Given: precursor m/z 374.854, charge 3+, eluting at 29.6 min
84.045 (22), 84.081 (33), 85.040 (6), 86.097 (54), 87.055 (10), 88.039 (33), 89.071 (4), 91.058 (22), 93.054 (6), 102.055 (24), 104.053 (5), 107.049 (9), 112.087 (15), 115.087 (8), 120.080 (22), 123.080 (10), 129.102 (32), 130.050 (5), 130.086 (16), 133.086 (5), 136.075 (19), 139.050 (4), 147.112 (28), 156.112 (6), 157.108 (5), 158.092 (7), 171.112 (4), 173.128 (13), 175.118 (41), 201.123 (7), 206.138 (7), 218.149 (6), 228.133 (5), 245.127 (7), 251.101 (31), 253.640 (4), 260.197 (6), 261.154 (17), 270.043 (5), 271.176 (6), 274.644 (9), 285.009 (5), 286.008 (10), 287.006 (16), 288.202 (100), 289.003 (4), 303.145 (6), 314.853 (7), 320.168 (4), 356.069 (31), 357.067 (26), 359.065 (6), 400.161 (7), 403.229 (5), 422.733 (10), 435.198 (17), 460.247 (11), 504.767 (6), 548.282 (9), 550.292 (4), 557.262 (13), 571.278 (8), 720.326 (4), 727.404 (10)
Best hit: DYRVEGDLR (0.99)
Modified residues: none; Theoretical neutral mass: 1121.5465 Da; Bonds covered: 6 of 8; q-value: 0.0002; Protein match: Small ribosomal subunit protein uS13 (rpsM, A0A0K2G9N0); Residues: 63-71; Order taken from the database: D1-Y2, V4-E5
Marked peaks:
84.05 → E-18 immonium
86.10 → L/I immonium
88.04 → a1
102.06 → E immonium
112.09 → R-17 immonium
136.08 → Y immonium
157.11 → y1-18
158.09 → y1-17
175.12 → y1
251.10 → a2
271.18 → y2-17
288.20 → y2
403.23 → y3
422.73 → y7^2+
435.20 → b3
460.25 → y4
548.28 → YRVE internal
571.28 → y5-18
720.33 → b6

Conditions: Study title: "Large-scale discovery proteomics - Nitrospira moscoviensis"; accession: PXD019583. In terms of species, the sample is from Nitrospira moscoviensis. Experimental condition: run type: fraction series; strain: M-1; genome: NZ_CP011801.1; material: cells; medium: NOB mineral salts medium with nitrite; setting: membrane bioreactor, steady state; extract: soluble protein fraction, high pH reversed-phase fractionated; fraction: high pH fraction 2. Proteins were cut into peptides with trypsin. Instrument of acquisition: Q Exactive.